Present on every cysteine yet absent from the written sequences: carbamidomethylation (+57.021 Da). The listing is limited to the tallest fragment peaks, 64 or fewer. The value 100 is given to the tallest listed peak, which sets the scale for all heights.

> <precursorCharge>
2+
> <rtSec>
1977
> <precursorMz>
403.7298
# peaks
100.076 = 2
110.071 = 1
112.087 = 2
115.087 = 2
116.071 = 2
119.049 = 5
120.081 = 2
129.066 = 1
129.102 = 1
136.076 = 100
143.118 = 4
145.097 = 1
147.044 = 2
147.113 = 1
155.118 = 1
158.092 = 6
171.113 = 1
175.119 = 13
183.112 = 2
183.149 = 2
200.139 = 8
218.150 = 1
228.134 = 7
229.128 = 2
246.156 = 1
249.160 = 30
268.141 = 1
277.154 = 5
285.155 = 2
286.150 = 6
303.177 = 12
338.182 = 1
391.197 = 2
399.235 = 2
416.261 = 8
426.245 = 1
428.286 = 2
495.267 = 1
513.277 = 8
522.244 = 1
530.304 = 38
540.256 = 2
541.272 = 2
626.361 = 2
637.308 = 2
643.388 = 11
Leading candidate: YLNIGAR, high, 99%
Modifications: none; Chemical formula: C36H59N11O10; Explained intensity: 87%; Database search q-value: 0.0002; Precursor neutral mass: 805.445 Da
Identified fragments:
mz,ion
112.087,Imm-R-NH3
129.066,int(GA)
136.076,Imm-Y
143.118,int(IG-CO)
158.092,y1-NH3
171.113,int(IG)
175.119,y1
200.139,int(LN-CO)
228.134,int(LN)
229.128,y2-NH3
246.156,y2
249.160,a2
277.154,b2
285.155,int(NIG)
286.150,y3-NH3
303.177,y3
391.197,b3
399.235,y4-NH3
416.261,y4
513.277,y5-NH3
530.304,y5
626.361,y6-NH3
643.388,y6

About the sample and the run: Biological source: Synechococcus elongatus PCC 7942 = FACHB-805. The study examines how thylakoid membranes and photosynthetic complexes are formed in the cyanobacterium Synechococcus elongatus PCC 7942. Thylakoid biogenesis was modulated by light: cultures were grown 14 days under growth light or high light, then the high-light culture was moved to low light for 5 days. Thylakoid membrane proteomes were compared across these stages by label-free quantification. Sample conditions: strain: PCC 7942; material: isolated thylakoid membranes; genotype: wild type; medium: BG11; treatment: growth light (40 µmol photons m-2 s-1); time: 14 days. The protein sample was treated with trypsin for digestion. Acquisition was done on Q Exactive.